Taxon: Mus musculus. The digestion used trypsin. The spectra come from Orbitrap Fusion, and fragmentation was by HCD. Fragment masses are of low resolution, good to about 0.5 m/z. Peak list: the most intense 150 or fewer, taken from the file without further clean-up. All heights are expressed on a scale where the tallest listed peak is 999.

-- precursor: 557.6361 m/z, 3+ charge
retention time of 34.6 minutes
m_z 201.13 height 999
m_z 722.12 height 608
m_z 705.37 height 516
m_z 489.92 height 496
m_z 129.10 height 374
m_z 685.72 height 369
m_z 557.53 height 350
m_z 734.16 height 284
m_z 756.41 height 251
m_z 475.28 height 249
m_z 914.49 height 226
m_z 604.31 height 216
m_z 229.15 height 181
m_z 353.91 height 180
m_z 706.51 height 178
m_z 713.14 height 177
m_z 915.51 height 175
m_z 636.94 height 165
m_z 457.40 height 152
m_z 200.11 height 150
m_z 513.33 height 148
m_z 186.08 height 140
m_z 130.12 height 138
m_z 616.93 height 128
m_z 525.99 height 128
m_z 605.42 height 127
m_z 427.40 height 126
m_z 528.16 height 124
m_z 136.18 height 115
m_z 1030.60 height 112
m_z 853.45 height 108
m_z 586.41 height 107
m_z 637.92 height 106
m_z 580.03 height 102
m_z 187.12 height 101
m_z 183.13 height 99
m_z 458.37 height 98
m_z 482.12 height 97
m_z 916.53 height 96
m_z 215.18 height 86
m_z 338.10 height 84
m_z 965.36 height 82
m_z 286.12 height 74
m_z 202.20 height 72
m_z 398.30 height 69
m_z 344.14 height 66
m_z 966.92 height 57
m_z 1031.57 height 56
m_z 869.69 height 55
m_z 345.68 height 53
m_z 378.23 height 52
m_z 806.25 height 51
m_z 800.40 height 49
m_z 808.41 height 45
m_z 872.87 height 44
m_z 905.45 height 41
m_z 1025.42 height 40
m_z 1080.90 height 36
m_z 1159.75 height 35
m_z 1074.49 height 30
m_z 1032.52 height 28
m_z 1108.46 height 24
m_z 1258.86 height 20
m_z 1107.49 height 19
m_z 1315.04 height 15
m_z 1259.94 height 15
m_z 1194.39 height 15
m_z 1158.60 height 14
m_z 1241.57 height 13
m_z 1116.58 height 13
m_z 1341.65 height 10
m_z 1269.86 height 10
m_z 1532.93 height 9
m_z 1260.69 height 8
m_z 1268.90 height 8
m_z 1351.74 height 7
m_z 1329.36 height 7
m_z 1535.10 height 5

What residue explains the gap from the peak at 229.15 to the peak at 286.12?
The residue matching the gap of 56.97 is glycine (G), residue mass 57.02.

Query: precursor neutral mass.
It is 1669.886 Da, since (m/z − 1.00728) × 3 gives that value.

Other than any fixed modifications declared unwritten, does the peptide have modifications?
No, none to report.

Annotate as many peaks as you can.
475.28 = y(4) | 604.31 = y(5) +E | 705.37 = y(6) +T | 1030.60 = y(9) +DPL | 1158.60 = y(10) +K | 580.03 = y(10)++ | 722.12 = y(13)++ +GQV | 229.15 = b(2) +DL | 286.12 = b(3) +G | 513.33 = b(5) +QV | 756.41 = b(7) +KD | 853.45 = b(8) +P | 427.40 = b(8)++ | 129.10 = y(1)-H2O | 586.41 = y(5)-H2O | 800.40 = y(7)-H2O | 201.13 = a(2) | 706.51 = y(6) isotope | 1031.57 = y(9) isotope

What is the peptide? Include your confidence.
DLGQVKDPLTEAKEK
Est. probability: 99%